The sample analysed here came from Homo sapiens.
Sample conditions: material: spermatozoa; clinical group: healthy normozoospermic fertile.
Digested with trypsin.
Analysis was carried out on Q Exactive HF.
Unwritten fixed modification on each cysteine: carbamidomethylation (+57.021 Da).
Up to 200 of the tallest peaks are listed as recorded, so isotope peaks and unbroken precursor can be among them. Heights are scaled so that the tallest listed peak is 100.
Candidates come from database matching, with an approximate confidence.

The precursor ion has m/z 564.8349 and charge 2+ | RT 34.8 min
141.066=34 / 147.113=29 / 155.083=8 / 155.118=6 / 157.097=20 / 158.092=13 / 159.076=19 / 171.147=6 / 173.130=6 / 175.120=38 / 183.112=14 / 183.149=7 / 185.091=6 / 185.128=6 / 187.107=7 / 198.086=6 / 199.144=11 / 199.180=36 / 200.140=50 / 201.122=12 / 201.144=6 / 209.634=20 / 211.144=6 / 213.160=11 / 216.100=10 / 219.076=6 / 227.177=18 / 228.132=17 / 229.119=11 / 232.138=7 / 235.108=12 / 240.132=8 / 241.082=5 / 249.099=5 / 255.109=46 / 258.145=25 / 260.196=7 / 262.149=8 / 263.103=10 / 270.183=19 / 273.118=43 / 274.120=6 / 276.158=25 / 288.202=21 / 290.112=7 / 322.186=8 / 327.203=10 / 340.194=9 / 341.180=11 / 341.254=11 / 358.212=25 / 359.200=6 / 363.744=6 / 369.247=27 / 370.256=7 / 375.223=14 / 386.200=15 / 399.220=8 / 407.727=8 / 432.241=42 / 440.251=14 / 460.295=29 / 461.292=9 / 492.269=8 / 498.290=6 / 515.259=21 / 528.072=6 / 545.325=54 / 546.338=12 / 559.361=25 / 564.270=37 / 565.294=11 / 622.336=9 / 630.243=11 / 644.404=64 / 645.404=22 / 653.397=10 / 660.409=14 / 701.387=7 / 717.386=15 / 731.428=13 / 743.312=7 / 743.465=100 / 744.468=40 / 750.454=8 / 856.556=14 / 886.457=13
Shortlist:
1) GTNIVVLGVEK [99%]
Theoretical neutral mass: 1127.6550 Da
Backbone bonds with an ion: 9 of 10
Protein match: Proteasome subunit alpha-type 8 (PSMA8, Q8TAA3)
Order not fixed by the main ion series: G1-T2
Peaks accounted for:
141.07 → b_2-H2O
147.11 → y_1
159.08 → b_2
255.11 → b_3-H2O
258.15 → y_2-H2O
270.18 → int(VLG)
273.12 → b_3
274.12 → b_3 isotope
276.16 → y_2
327.20 → int(NIV)
369.25 → int(VVLG)
375.22 → y_3
386.20 → b_4
399.22 → int(LGVE)
432.24 → y_4
545.33 → y_5
644.40 → y_6
645.40 → y_6 isotope
743.47 → y_7
744.47 → y_7 isotope
856.56 → y_8